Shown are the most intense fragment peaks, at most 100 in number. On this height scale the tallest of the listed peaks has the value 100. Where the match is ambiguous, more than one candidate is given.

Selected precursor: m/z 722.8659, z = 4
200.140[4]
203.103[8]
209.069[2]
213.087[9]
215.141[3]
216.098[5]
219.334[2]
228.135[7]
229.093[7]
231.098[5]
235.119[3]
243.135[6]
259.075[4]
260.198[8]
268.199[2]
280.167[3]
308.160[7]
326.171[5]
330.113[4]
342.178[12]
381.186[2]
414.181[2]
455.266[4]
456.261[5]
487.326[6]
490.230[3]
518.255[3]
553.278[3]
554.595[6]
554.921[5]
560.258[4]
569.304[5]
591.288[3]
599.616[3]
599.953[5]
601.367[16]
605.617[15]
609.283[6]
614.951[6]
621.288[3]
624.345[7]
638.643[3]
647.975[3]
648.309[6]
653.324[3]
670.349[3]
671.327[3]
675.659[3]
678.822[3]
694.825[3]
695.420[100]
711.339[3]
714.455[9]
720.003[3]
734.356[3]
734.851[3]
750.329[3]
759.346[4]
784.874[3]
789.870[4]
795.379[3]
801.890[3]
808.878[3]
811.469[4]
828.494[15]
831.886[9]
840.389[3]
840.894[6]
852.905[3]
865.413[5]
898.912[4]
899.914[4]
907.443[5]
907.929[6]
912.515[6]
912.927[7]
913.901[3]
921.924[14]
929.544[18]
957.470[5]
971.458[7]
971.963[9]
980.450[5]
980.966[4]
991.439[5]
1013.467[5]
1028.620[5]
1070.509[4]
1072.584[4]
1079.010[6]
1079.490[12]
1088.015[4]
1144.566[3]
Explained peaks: 929.544 y8; 601.367 y5; 828.494 y7; 921.924 b14-H2O^2; 342.178 int NLN; 1079.490 b17-NH3^2; 971.963 b15-NH3^2; 213.087 b2-H2O; 714.455 y6; 260.198 y2; 203.103 a2; 971.458 b15-H2O^2; 1079.010 b17-H2O^2; 487.326 y4; 912.515 y8-NH3; 840.894 b13-NH3^2; 1028.620 y9; 231.098 b2; 980.450 b15^2; 326.171 b3-H2O; 991.439 b8-H2O; 811.469 y7-NH3; 789.870 b12-H2O^2; 455.266 int LNNL; 1088.015 b17^2; 840.389 b13-H2O^2; 1144.566 b18^2; 734.851 b11^2; 490.230 b11^3; 414.181 int EFH
Proposed sequence: ETLEFHHDK[Carbamidomethyl]HHQTYVTNLNNLIK [0.15]; else ETLEFHHDKH[Carbamidomethyl]HQTYVTNLNNLIK [0.05]; else ETLEFHHDKHH[Carbamidomethyl]QTYVTNLNNLIK [0.05]; else other [0.75]
Precursor neutral mass: 2887.434 Da

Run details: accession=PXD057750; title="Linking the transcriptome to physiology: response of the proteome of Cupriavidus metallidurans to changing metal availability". Sample species: Cupriavidus metallidurans CH34. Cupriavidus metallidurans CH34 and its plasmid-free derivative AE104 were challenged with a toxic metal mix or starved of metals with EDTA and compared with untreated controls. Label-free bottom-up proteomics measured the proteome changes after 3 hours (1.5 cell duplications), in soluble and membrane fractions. Sample details: medium: Tris-buffered mineral salt medium with sodium gluconate. Proteolytic enzyme: trypsin. Note that the data were acquired on Orbitrap Exploris 480 with HCD fragmentation.